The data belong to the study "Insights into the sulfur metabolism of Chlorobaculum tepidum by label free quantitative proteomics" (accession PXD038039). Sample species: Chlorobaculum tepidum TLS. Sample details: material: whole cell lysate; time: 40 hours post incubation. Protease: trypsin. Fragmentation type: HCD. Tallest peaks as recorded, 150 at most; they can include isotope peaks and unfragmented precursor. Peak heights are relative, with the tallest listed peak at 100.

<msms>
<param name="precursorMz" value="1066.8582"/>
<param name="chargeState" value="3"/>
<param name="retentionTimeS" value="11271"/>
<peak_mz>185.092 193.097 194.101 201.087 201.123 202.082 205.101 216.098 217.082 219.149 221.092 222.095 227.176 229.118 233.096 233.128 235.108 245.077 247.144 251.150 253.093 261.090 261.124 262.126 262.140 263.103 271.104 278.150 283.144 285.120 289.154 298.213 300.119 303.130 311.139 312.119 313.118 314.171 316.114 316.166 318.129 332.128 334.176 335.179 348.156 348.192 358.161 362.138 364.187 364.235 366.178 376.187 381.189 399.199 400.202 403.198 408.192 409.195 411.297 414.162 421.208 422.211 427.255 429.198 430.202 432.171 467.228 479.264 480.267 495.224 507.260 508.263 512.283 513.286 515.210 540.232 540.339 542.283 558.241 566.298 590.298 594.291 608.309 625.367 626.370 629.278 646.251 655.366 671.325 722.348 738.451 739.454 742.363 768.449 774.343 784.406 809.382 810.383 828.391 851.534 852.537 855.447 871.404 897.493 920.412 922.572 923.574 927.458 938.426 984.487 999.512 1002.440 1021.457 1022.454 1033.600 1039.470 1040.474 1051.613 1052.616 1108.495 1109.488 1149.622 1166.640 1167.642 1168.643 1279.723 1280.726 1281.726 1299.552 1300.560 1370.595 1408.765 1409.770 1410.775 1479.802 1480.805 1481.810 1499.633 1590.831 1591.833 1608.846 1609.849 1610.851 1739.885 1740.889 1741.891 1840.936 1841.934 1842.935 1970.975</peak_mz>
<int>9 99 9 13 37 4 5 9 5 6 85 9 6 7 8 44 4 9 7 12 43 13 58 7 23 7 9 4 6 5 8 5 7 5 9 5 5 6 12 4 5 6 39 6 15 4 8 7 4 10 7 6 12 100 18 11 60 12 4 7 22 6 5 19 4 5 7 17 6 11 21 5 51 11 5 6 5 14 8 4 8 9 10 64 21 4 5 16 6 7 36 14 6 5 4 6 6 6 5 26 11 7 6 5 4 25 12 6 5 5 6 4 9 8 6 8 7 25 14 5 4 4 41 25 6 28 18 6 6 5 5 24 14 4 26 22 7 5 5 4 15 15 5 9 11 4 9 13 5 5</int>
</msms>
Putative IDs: {"GYLSPYFVTNSETMEAELDEALILIHDK": "99%"}
PTMs: none | Chemical formula: C144H220N32O48S | Calculated mass: 3197.5478 Da | Intensity explained: 85% | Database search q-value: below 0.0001 | From protein: Chaperonin GroEL (groEL, Q8KF02) | Species: Chlorobaculum tepidum | Neutral mass: 3197.553 Da | Stretches of unproven order: G1-Y2, P5-F7, T9-E12, D27-K28
Fragment annotation: 262.14 y_2 +DK | 399.20 y_3 +H | 512.28 y_4 +I | 625.37 y_5 +L | 738.45 y_6 +I | 851.53 y_7 +L | 922.57 y_8 +A | 1051.61 y_9 +E | 1166.64 y_10 +D | 1279.72 y_11 +L | 1408.77 y_12 +E | 1479.80 y_13 +A | 1608.85 y_14 +E | 1739.89 y_15 +M | 1840.94 y_16 +T | 221.09 b_2 +GY | 334.18 b_3 +L | 421.21 b_4 +S | 828.39 b_7 +PYF | 927.46 b_8 +V | 381.19 y_3-H2O | 1033.60 y_9-H2O | 1149.62 y_10-NH3 | 1590.83 y_14-H2O | 316.17 b_3-H2O | 403.20 b_4-H2O | 810.38 b_7-H2O | 193.10 a_2 | 185.09 int. SP | 201.09 int. EA | 201.12 int. LS | 202.08 int. NS | 205.10 int. TM-CO | 216.10 int. TN | 217.08 int. SE | 219.15 int. FV-CO | 227.18 int. LI | 229.12 int. LD | 233.10 int. TM | 233.13 int. PY-CO | 245.08 int. DE | 247.14 int. FV | 251.15 int. IH | 253.09 int. HD | 261.09 int. ME | 261.12 int. PY | 283.14 int. YF-CO | 285.12 int. TNS-H2O | 298.21 int. ALI | 300.12 int. SET-H2O | 303.13 int. TNS | 311.14 int. YF | 314.17 int. AEL | 316.11 int. DEA | 318.13 int. SET | 332.13 int. MEA | 348.16 int. SPY | 348.19 int. FVT | 358.16 int. ELD | 362.14 int. ETM | 364.19 int. YLS | 364.24 int. LIH | 366.18 int. IHD | 408.19 int. PYF | 411.30 int. ALIL | 427.26 int. EALI | 429.20 int. AELD | 432.17 int. TNSE | 479.26 int. LIHD | 495.22 int. SPYF | 507.26 int. PYFV | 608.31 int. PYFVT | 722.35 int. PYFVTN | 194.10 a_2 M+1 | 222.10 b_2 M+1 | 262.13 int. PY M+1 | 335.18 b_3 M+1 | 400.20 y_3 M+1 | 409.20 int. PYF M+1 | 422.21 b_4 M+1 | 430.20 int. AELD M+1 | 480.27 int. LIHD M+1 | 508.26 int. PYFV M+1 | 513.29 y_4 M+1 | 626.37 y_5 M+1 | 739.45 y_6 M+1 | 852.54 y_7 M+1 | 923.57 y_8 M+1 | 1052.62 y_9 M+1 | 1167.64 y_10 M+1 | 1168.64 y_10 M+2 | 1280.73 y_11 M+1 | 1281.73 y_11 M+2 | 1409.77 y_12 M+1 | 1410.78 y_12 M+2 | 1480.81 y_13 M+1 | 1481.81 y_13 M+2 | 1591.83 y_14-H2O M+1 | 1609.85 y_14 M+1 | 1610.85 y_14 M+2 | 1740.89 y_15 M+1 | 1741.89 y_15 M+2 | 1841.93 y_16 M+1 | 1842.94 y_16 M+2